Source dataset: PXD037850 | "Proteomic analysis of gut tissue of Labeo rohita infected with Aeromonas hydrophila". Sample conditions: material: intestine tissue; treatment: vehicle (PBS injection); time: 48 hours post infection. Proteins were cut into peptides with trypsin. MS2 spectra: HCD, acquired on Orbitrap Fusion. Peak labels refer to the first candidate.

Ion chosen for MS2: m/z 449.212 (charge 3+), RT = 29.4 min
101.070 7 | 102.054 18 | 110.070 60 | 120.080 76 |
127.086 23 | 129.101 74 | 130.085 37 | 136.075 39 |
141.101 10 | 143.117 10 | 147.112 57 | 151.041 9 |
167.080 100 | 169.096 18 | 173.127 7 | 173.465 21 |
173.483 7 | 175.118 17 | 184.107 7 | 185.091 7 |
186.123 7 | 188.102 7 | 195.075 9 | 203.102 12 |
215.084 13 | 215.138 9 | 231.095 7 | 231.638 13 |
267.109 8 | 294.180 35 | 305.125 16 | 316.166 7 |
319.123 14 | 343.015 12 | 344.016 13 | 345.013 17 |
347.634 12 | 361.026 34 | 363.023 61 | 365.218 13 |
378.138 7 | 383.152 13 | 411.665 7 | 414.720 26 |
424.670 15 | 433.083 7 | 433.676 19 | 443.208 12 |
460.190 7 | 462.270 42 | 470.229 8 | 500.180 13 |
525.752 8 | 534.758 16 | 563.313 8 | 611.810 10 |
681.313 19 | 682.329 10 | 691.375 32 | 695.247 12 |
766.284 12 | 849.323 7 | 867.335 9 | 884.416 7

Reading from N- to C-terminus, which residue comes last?
Lysine, K.

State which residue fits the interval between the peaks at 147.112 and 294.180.
Subtraction gives 147.068, which matches the residue mass of phenylalanine (F) (147.068).

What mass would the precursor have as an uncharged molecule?
Computed: 1344.614 Da. Method: (m/z − 1.00728) × 3.

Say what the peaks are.
120.080 -> imm F; 129.101 -> y1-H2O; 110.070 -> imm H; 147.112 -> y1; 462.270 -> y4; 130.085 -> y1-NH3; 294.180 -> y2; 691.375 -> y7; 414.720 -> y8 2+; 433.676 -> b8-H2O 2+; 102.054 -> imm E; 169.096 -> internal PA; 534.758 -> y10-H2O 2+; 319.123 -> b5-H2O 2+; 500.180 -> b4-H2O; 231.638 -> y4 2+; 383.152 -> b7-H2O 2+; 365.218 -> y3; 443.208 -> precursor-H2O 3+; 766.284 -> b7-NH3; 347.634 -> b6-H2O 2+; 695.247 -> b6-NH3; 141.101 -> internal PA-CO; 867.335 -> b8-NH3; 267.109 -> internal EH; 470.229 -> y9-H2O 2+; 563.313 -> y5; 316.166 -> internal PAF; 101.070 -> a1

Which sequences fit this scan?
QMEEHGATPAFK (firm, 99%)

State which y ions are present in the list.
y1, y2, y3, y4, y5, y7 and y8.

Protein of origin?
Hydroxysteroid dehydrogenase-like protein 2 (H4Q32_022564, A0ABQ8MDP8), residues 284 to 295.

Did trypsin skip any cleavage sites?
Missed sites: 0.

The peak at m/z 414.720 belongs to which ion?
m/z 414.720 is y8 2+: the last 8 residues (HGATPAFK), charge 2+.